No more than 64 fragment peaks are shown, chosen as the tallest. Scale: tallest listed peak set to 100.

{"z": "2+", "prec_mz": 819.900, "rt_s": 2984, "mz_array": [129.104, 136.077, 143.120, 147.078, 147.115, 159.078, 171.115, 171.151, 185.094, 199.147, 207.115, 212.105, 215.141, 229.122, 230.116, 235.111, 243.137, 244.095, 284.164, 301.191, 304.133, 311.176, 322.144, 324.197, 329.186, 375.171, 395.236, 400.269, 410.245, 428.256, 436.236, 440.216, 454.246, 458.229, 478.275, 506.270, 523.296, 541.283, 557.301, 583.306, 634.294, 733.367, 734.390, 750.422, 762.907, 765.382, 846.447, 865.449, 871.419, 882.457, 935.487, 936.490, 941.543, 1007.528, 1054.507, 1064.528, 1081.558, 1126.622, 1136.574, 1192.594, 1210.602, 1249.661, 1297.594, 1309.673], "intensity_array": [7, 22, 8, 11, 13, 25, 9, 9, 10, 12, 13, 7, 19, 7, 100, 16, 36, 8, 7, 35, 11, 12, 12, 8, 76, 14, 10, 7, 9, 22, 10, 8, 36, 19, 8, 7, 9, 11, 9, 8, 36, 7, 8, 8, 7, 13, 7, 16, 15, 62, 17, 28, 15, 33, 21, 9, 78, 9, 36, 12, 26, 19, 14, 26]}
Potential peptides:
- ELVDQGDPTTFNFR	fairly high
Modifications: none
Molecular formula: C72H107N19O25
Monoisotopic mass: 1637.7686 Da
From protein: Sugar kinase (KII88_07145, A0AB35G152)
Position in protein: 94-107
Observed mass: 1637.785 Da
Ions assigned:
215.141 → a2
243.137 → b2
324.197 → b3-H2O
436.236 → y3
583.306 → y4
882.457 → y7
1054.507 → y9
1297.594 → y11

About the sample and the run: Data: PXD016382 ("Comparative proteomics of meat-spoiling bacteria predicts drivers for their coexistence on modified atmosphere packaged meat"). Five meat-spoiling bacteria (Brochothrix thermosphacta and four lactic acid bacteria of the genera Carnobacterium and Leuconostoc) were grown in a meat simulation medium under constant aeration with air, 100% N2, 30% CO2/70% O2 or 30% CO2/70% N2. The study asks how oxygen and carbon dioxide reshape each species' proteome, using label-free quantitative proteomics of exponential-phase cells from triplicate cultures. Sample conditions: material: bacterial cells; medium: meat simulation medium; time: exponential growth phase. Proteins were digested with trypsin. The spectra come from Q Exactive HF-X, and fragmentation was by HCD.